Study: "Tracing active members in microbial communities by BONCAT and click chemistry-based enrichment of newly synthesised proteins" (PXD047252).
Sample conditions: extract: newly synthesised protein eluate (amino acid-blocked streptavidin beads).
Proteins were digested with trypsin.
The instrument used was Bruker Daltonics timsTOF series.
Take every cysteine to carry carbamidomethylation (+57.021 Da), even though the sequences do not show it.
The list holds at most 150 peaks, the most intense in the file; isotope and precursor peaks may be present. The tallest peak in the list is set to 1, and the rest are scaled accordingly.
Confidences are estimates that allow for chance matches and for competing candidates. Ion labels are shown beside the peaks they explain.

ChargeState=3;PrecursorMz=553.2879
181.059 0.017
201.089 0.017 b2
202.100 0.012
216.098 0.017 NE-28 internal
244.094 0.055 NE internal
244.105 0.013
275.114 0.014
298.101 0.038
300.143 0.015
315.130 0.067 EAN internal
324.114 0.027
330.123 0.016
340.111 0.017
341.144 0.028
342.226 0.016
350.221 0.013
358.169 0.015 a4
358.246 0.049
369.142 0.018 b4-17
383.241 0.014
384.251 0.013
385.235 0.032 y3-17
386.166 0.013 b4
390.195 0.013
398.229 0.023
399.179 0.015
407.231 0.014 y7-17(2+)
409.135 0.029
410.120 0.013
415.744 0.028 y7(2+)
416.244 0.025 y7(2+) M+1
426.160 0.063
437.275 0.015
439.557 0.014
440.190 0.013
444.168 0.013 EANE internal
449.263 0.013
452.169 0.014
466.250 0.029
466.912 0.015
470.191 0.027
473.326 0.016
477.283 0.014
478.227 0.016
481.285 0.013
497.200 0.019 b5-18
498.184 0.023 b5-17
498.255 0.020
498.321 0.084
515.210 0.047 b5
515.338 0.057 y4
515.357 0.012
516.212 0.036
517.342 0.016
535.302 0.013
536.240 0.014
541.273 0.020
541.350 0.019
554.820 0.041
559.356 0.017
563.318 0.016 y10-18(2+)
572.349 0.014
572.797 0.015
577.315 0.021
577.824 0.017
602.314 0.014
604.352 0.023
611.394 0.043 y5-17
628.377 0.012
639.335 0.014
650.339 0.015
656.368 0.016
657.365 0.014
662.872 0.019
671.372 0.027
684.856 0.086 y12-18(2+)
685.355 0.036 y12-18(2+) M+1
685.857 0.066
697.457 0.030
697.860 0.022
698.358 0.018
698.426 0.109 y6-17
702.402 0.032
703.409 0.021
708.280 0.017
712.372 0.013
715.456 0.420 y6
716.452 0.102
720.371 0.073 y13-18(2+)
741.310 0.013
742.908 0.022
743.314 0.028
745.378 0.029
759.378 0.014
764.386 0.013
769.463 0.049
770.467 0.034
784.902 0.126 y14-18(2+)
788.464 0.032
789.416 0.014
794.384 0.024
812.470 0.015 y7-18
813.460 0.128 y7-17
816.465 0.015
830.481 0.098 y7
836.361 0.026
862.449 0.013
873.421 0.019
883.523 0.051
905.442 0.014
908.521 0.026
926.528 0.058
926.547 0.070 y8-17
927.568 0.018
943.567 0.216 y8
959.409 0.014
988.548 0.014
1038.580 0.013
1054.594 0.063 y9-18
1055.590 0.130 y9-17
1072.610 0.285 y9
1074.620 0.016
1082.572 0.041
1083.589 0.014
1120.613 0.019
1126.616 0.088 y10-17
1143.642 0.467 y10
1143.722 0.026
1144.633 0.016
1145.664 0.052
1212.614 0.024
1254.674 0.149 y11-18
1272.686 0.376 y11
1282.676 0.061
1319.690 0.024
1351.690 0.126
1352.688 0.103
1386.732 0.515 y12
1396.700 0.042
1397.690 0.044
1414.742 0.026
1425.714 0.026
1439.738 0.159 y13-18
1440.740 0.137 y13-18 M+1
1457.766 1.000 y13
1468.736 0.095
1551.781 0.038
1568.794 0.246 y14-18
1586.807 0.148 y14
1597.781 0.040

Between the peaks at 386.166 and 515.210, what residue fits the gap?
With a residue mass of 129.043, glutamate (E) matches the gap of 129.044.

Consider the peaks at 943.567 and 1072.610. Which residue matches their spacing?
The gap comes to 129.043. The residue that fits is glutamate (E), residue mass 129.043.

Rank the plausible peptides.
AEANEAELDSILARR, 99%